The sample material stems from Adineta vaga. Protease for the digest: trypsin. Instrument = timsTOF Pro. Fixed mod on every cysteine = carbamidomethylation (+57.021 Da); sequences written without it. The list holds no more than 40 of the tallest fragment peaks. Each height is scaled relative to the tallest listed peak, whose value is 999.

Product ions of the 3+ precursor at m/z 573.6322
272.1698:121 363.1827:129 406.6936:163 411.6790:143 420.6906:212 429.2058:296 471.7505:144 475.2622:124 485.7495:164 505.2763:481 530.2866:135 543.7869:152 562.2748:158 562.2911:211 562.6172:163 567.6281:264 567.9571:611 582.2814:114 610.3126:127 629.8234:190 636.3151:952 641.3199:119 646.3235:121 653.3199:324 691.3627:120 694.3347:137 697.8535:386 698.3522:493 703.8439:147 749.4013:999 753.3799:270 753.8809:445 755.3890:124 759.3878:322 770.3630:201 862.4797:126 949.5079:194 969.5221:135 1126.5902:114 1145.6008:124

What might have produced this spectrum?
NPIHNGHSLLMQTTR [firm]

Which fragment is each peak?
b8-NH3(2+) 420.6906 | b8(2+) 429.2058 | y8(2+) 475.2622 | b9(2+) 485.7495 | y4 505.2763 | y9(2+) 543.7869 | precursor-H2O(3+) 567.6281 | precursor-NH3(3+) 567.9571 | y5 636.3151 | y12(2+) 697.8535 | y12(2+) iso1 698.3522 | y6 749.4013 | b7 770.3630 | y7 862.4797 | y8 949.5079

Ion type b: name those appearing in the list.
b7, b8 and b9.

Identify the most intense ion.
m/z 749.4013: y6, the last 6 residues (LMQTTR), charge 1+.